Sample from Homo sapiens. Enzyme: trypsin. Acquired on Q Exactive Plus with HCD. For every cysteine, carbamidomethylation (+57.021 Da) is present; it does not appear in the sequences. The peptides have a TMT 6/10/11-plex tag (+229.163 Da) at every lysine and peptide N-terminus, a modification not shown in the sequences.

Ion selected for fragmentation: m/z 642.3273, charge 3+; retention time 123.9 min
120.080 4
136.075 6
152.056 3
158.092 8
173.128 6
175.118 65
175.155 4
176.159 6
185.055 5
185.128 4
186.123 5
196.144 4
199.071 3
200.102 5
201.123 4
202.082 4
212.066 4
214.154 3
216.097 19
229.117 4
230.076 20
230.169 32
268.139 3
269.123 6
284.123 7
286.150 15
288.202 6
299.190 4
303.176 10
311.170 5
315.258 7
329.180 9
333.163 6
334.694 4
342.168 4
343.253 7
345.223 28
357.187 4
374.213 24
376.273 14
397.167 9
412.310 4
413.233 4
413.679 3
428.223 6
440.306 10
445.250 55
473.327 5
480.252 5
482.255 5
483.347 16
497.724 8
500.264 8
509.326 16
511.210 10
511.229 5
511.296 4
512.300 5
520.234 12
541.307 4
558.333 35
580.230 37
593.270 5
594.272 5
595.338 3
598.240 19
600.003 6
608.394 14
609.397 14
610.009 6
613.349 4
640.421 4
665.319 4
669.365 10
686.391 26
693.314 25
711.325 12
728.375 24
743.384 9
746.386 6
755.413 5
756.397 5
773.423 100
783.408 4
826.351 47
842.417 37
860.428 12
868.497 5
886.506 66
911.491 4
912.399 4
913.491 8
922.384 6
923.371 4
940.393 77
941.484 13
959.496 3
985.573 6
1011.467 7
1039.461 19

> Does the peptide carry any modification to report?
Yes, modified as follows: phosphorylation on S1.

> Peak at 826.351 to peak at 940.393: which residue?
They sit 114.042 apart, and that matches asparagine (N) (residue mass 114.043).

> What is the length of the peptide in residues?
16 residues long.

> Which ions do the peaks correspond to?
175.118 is y1; 303.176 is y2; 374.213 is y3; 445.250 is y4; 558.333 is y5; 686.391 is y6; 773.423 is y7; 886.506 is y8; 985.573 is y9; 397.167 is b1; 511.210 is b3; 598.240 is b4; 711.325 is b5; 826.351 is b6; 940.393 is b7; 1039.461 is b8; 158.092 is y1-NH3; 286.150 is y2-NH3; 357.187 is y3-NH3; 428.223 is y4-NH3; 541.307 is y5-NH3; 669.365 is y6-NH3; 755.413 is y7-H2O; 756.397 is y7-NH3; 868.497 is y8-H2O; 413.233 is b3-H3PO4; 500.264 is b4-H3PO4; 580.230 is b4-H2O; 613.349 is b5-H3PO4; 693.314 is b5-H2O; 728.375 is b6-H3PO4; 842.417 is b7-H3PO4; 922.384 is b7-H2O; 923.371 is b7-NH3; 941.484 is b8-H3PO4; 912.399 is a7; 1011.467 is a8; 173.128 is internal-SI-CO; 185.128 is internal-IA; 200.102 is internal-AQ; 201.123 is internal-SI; 202.082 is internal-GGS; 216.097 is internal-SQ; 229.117 is internal-ID; 230.076 is internal-DN; 311.170 is internal-LSQ-H2O; 329.180 is internal-LSQ; 230.169 is intact tag

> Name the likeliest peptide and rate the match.
1) S(ph)GGSIDNVLSQIAAQR (99%)

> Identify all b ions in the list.
b1, b3, b4, b5, b6, b7 and b8.

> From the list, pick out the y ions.
y1, y2, y3, y4, y5, y6, y7, y8 and y9.

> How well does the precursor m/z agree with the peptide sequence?
The calculated m/z equals 642.3279; accordingly, the error equals -0.9 ppm.

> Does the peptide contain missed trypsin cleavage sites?
No, none.